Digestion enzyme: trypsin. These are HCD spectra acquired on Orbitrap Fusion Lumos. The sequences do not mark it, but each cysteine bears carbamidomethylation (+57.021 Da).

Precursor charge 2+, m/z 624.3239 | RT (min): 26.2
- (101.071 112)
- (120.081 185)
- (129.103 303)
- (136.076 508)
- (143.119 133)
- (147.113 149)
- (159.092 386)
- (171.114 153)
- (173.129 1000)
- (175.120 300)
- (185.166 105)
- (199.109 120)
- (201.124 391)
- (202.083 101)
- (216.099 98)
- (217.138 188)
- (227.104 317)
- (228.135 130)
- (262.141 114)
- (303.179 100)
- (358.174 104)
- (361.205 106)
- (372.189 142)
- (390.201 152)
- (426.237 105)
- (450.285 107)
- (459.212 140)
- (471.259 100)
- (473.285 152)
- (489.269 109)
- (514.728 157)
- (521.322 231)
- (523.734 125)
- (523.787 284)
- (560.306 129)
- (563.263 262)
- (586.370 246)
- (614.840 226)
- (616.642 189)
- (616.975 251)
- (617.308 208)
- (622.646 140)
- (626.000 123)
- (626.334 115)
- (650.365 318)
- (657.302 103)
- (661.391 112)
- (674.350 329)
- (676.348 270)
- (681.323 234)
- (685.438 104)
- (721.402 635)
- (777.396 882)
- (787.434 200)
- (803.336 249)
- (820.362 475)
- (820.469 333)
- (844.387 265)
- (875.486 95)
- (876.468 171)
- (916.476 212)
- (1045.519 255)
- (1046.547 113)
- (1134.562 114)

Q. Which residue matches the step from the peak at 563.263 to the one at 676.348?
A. Observed difference: 113.085. Matching residue: leucine or isoleucine (L/I). Residue mass: 113.084.

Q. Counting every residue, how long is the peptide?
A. It contains 12 residues.

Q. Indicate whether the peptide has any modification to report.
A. None to report.

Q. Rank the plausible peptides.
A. IGSNVTIMEGAR
Est. probability: 99%

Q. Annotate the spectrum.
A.
y1: 175.120
y3: 303.179
y5: 563.263
y6: 676.348
y7: 777.396
y8: 876.468
y11: 1134.562
b2: 171.114
b4: 372.189
b5: 471.259
a2: 143.119

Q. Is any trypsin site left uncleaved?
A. There are none.

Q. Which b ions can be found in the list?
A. b2, b4 and b5.

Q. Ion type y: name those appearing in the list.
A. y1, y3, y5, y6, y7, y8 and y11.

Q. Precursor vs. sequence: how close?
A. -0.6 ppm, based on a calculated m/z of 624.3243.